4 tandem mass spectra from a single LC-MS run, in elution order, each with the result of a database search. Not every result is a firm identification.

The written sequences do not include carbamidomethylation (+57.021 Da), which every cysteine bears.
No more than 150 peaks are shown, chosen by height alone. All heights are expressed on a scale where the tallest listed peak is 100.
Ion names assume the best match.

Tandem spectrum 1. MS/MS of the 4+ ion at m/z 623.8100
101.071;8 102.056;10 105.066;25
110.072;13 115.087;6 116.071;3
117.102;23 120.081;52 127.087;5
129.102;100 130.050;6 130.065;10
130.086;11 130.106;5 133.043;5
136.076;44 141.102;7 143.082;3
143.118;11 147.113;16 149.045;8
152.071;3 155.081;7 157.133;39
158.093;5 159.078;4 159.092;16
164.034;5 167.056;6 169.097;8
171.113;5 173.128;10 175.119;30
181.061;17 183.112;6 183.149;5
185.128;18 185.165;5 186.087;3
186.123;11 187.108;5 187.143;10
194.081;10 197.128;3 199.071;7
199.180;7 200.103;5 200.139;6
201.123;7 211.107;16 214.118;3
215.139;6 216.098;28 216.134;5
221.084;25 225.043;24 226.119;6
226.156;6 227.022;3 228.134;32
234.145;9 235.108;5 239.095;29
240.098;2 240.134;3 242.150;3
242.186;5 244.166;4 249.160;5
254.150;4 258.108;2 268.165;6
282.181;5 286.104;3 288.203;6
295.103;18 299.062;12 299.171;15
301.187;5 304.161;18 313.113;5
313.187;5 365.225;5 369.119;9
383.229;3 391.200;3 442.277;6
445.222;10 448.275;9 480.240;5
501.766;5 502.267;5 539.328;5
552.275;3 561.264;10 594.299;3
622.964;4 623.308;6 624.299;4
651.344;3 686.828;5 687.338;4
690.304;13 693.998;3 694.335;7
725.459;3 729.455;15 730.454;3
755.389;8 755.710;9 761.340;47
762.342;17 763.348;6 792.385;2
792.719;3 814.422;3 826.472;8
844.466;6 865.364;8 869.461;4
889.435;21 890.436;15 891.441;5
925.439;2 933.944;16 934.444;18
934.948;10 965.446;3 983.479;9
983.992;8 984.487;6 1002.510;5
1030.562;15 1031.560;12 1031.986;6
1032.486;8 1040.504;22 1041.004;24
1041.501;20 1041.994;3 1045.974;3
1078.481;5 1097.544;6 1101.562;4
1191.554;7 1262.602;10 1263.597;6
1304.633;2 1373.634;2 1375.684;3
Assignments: 175.119 is y(1), 304.161 is y(2), 561.264 is y(4), 690.304 is y(5), 761.340 is y(6), 889.435 is y(7), 445.222 is y(7)^2, 1002.510 is y(8), 501.766 is y(8)^2, 933.944 is y(15)^2, 983.479 is y(16)^2, 694.335 is y(17)^3, 1097.544 is y(18)^2, 755.710 is y(19)^3, 228.134 is b(2), 299.171 is b(3), 687.338 is b(18)^3, 158.093 is y(1)-NH3, 1031.986 is y(17)-H2O^2, 211.107 is b(2)-NH3, 200.139 is a(2), 313.187 is internal-QAI, 101.071 is Imm-Q, 102.056 is Imm-E, 120.081 is Imm-F, 502.267 is y(8)^2 isotope, 762.342 is y(6) isotope, 763.348 is y(6) 2nd isotope, 890.436 is y(7) isotope, 891.441 is y(7) 2nd isotope, 934.444 is y(15)^2 isotope, 934.948 is y(15)^2 2nd isotope, 1032.486 is y(17)-H2O^2 isotope
Candidates:
1. VQAIN[Deamidated]VSSRFEEEIKAEQEER: possible
2. VQAINVSSRFEEEIKAEQEER selected as M+1: possible
Deamidation and a 13C precursor both add about 1 Da.

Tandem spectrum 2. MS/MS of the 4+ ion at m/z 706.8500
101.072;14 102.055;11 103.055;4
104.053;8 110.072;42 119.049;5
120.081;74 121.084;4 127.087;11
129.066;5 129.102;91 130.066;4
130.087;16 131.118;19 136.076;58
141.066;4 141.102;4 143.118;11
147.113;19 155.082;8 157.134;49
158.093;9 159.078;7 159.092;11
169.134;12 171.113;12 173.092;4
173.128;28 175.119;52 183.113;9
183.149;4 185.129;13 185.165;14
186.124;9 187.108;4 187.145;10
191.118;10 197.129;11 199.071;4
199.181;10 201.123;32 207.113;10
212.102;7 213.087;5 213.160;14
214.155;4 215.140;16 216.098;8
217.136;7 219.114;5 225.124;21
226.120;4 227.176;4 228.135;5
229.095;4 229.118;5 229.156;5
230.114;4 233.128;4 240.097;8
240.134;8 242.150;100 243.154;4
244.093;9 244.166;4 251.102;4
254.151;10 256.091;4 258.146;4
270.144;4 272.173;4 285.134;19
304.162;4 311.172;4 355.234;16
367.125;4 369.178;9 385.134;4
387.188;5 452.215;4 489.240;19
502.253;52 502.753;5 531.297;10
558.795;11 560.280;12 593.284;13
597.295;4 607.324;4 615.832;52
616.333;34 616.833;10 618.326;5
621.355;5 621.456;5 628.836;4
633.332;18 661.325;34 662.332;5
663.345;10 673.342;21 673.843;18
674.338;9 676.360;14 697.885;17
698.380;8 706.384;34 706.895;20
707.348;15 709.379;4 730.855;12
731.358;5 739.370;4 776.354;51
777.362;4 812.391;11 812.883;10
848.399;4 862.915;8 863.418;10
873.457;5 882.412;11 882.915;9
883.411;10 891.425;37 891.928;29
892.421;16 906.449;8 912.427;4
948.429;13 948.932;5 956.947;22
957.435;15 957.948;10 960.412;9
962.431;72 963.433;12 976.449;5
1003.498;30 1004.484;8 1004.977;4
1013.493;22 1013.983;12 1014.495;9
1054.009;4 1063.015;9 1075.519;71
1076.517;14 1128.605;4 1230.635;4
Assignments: 175.119 is y(1), 531.297 is y(4), 873.457 is y(7), 615.832 is y(11)^2, 673.342 is y(12)^2, 730.855 is y(13)^2, 812.391 is y(14)^2, 862.915 is y(15)^2, 891.425 is y(16)^2, 956.947 is y(17)^2, 1013.493 is y(18)^2, 1063.015 is y(19)^2, 185.129 is b(2), 158.093 is y(1)-NH3, 607.324 is y(11)-NH3^2, 882.412 is y(16)-H2O^2, 948.429 is y(17)-NH3^2, 1004.484 is y(18)-H2O^2, 1054.009 is y(19)-H2O^2, 157.134 is a(2), 212.102 is internal-GAT-H2O, 230.114 is internal-GAT, 244.093 is internal-DGA, 387.188 is internal-DGTI, 102.055 is Imm-E, 104.053 is Imm-M, 136.076 is Imm-Y, 616.333 is y(11)^2 isotope, 616.833 is y(11)^2 2nd isotope, 673.843 is y(12)^2 isotope, 731.358 is y(13)^2 isotope, 863.418 is y(15)^2 isotope, 882.915 is y(16)-H2O^2 isotope, 883.411 is y(16)-H2O^2 2nd isotope, 891.928 is y(16)^2 isotope, 948.932 is y(17)-NH3^2 isotope
Candidates:
1. AIQ[Deamidated]DGTIVLMGTYDDGATKLNDEARR: probable
2. AIQDGTIVLMGTYDDGATKLNDEARR selected as M+1: unlikely
Deamidation and a 13C precursor both add about 1 Da.

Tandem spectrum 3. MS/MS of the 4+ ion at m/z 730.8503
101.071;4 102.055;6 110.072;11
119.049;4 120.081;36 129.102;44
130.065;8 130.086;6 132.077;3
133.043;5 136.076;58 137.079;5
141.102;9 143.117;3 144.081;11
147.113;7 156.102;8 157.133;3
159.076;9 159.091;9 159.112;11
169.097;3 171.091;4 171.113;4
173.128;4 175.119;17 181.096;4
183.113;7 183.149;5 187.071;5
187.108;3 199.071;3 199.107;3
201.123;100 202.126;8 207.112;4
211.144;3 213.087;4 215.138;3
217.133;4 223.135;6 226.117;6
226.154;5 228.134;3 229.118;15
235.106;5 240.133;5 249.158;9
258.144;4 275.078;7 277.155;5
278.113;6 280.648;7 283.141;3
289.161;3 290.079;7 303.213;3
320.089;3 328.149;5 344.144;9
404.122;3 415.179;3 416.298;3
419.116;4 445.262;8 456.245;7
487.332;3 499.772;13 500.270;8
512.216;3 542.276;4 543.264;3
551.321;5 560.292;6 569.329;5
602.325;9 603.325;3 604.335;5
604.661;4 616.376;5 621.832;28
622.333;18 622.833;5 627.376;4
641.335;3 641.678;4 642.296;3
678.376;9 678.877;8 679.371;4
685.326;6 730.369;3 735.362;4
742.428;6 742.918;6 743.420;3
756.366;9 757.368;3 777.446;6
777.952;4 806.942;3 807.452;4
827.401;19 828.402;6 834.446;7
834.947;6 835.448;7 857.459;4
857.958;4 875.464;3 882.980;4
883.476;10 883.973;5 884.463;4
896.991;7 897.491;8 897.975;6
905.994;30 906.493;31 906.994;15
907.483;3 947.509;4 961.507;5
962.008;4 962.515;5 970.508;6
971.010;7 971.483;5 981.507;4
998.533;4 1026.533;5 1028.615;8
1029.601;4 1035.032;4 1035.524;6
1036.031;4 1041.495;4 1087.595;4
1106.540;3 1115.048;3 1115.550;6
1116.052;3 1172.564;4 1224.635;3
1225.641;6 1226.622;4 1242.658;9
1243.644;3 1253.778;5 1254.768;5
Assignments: 175.119 is y(1), 289.161 is y(2), 445.262 is y(3), 223.135 is y(3)^2, 560.292 is y(4), 280.648 is y(4)^2, 998.533 is y(8), 499.772 is y(8)^2, 1242.658 is y(10), 621.832 is y(10)^2, 678.376 is y(11)^2, 742.428 is y(12)^2, 806.942 is y(13)^2, 857.459 is y(14)^2, 905.994 is y(15)^2, 604.335 is y(15)^3, 970.508 is y(16)^2, 1035.032 is y(17)^2, 1115.048 is y(18)^2, 229.118 is b(2), 344.144 is b(3), 415.179 is b(4), 542.276 is y(4)-H2O, 543.264 is y(4)-NH3, 883.476 is y(7)-H2O, 884.463 is y(7)-NH3, 981.507 is y(8)-NH3, 1225.641 is y(10)-NH3, 896.991 is y(15)-H2O^2, 961.507 is y(16)-H2O^2, 1106.540 is y(18)-NH3^2, 201.123 is a(2), 159.076 is internal-N[Deamidated]A-CO, 171.113 is internal-PT-CO, 181.096 is internal-PT-H2O, 183.149 is internal-LP-CO, 187.071 is internal-N[Deamidated]A, 199.107 is internal-PT, 207.112 is internal-AY-CO, 211.144 is internal-LP, 235.106 is internal-AY, 240.133 is internal-EK-H2O, 258.144 is internal-EK, 278.113 is internal-YN, 290.079 is internal-CE, 328.149 is internal-EPT, 404.122 is internal-NCE, 456.245 is internal-PTEK, 569.329 is internal-PTEKL, 102.055 is Imm-E, 120.081 is Imm-F, 133.043 is Imm-C(cam), 136.076 is Imm-Y, 137.079 is Imm-Y isotope, 202.126 is a(2) isotope, 500.270 is y(8)^2 isotope, 622.333 is y(10)^2 isotope, 622.833 is y(10)^2 2nd isotope, 678.877 is y(11)^2 isotope, 857.958 is y(14)^2 isotope, 897.491 is y(15)-H2O^2 isotope, 906.493 is y(15)^2 isotope, 906.994 is y(15)^2 2nd isotope, 962.008 is y(16)-H2O^2 isotope, 962.515 is y(16)-H2O^2 2nd isotope, 971.010 is y(16)^2 isotope, 1035.524 is y(17)^2 isotope, 1036.031 is y(17)^2 2nd isotope, 1115.550 is y(18)^2 isotope, 1116.052 is y(18)^2 2nd isotope
Candidates:
1. DIN[Deamidated]AYNCEEPTEKLPFPIIDDRNR: possible
2. DINAYN[Deamidated]CEEPTEKLPFPIIDDRNR: unlikely
The site of the modification is ambiguous.

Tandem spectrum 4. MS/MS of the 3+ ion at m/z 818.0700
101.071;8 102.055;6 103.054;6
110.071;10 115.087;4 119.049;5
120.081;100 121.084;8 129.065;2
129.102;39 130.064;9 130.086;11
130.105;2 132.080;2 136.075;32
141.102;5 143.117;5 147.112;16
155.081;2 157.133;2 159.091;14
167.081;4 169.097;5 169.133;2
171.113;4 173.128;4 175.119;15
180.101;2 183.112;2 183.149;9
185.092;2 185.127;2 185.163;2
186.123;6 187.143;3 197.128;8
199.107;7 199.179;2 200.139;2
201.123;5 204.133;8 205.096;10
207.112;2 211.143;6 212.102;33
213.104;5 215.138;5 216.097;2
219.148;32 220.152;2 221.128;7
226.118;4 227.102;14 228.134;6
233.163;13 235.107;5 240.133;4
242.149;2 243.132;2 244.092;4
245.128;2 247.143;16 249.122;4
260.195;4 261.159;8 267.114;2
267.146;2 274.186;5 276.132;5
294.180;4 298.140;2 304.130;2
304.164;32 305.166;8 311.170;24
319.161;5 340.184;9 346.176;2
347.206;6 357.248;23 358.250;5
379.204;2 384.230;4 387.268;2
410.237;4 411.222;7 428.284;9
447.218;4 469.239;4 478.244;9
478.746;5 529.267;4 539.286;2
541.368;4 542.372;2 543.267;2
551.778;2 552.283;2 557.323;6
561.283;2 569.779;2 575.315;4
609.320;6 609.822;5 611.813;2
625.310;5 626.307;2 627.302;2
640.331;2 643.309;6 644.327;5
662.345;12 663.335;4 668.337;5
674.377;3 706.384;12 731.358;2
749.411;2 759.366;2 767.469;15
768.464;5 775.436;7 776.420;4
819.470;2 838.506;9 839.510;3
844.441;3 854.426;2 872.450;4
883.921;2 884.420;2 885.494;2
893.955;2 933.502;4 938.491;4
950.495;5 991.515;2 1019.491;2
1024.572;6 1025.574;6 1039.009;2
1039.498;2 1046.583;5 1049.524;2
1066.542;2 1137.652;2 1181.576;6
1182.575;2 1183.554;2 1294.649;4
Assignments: 147.112 is y(1), 204.133 is y(2), 319.161 is y(3), 447.218 is y(4), 575.315 is y(5), 662.345 is y(6), 938.491 is y(8), 1066.542 is y(9), 1181.576 is y(10), 1294.649 is y(11), 883.921 is y(15)^2, 1039.498 is y(18)^2, 247.143 is b(2), 304.164 is b(3), 129.102 is y(1)-H2O, 130.086 is y(1)-NH3, 186.123 is y(2)-H2O, 644.327 is y(6)-H2O, 1049.524 is y(9)-NH3, 668.337 is b(7)-H2O, 219.148 is a(2), 226.118 is internal-GAP, 276.132 is internal-FGA, 411.222 is internal-PN[Deamidated]VV, 101.071 is Imm-Q, 102.055 is Imm-E, 120.081 is Imm-F, 136.075 is Imm-Y, 121.084 is Imm-F isotope, 130.105 is y(1)-H2O isotope, 220.152 is a(2) isotope, 305.166 is b(3) isotope, 884.420 is y(15)^2 isotope, 1182.575 is y(10) isotope
Candidates:
1. VFGAPN[Deamidated]VVEDEIDQYLSKQDGK: likely
2. VFGAPNVVEDEIDQYLSKQDGK selected as M+1: unlikely
Deamidation and a 13C precursor both add about 1 Da.

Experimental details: Organism: Homo sapiens. Recorded for this sample: material: primary fibroblasts; treatment: interleukin 1-beta; extract: cytoplasmic fraction; method: Q Exactive, data-dependent, label-free. Digestion protease: trypsin. Frag. method: HCD.